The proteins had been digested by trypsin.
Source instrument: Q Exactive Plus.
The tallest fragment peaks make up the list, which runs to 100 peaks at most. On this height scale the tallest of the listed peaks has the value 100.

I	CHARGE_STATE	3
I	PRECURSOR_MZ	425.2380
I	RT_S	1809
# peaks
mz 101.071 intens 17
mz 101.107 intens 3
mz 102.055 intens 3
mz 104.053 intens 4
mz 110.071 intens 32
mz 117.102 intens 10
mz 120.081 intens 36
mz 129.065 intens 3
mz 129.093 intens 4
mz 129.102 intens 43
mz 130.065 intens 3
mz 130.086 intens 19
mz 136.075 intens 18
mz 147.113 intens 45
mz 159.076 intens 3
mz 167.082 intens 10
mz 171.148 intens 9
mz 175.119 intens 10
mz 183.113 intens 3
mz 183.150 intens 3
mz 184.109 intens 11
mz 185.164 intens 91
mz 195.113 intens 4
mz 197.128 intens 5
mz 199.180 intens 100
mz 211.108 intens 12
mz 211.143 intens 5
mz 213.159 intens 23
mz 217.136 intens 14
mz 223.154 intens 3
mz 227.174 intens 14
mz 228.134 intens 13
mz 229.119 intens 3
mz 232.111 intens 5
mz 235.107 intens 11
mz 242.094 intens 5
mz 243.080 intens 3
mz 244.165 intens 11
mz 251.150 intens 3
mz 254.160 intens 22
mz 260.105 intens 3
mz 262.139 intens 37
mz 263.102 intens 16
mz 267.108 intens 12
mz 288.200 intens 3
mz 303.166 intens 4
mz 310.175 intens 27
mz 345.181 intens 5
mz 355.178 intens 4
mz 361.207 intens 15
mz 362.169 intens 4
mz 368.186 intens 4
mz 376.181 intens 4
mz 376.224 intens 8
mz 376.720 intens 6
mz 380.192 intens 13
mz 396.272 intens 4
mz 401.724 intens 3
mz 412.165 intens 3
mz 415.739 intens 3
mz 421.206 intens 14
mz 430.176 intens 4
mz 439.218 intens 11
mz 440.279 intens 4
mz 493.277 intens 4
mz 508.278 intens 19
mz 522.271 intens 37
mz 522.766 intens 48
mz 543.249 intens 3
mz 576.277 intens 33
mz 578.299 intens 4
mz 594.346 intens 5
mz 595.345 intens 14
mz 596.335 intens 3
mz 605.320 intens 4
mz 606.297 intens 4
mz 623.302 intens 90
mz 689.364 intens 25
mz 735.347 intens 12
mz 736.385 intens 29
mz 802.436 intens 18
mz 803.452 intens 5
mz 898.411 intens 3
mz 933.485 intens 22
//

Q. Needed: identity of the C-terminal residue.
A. Lysine, written K.

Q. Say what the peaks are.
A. 147.113 = y1 +K, 310.175 = y2 +Y, 439.218 = y3 +E, 576.277 = y4 +H, 689.364 = y5 +L, 345.181 = y5++, 802.436 = y6 +I, 401.724 = y6++, 933.485 = y7 +M, 213.159 = b2 +LV, 129.102 = y1-H2O, 130.086 = y1-NH3, 421.206 = y3-H2O, 211.108 = y3-H2O++, 522.271 = y8-H2O++, 522.766 = y8-NH3++, 185.164 = a2, 380.192 = internal LHE, 493.277 = internal ILHE, 101.071 = imm(Q), 101.107 = imm(K), 102.055 = imm(E), 104.053 = imm(M), 110.071 = imm(H), 136.075 = imm(Y)

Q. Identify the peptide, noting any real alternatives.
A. LVQMILHEYK (0.99)

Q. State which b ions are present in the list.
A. b2.

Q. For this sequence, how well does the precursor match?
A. We calculate m/z 425.2373, so the error is +1.7 ppm.

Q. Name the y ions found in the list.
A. y1, y2, y3, y4, y5, y6 and y7.

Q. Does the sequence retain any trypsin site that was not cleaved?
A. There are none.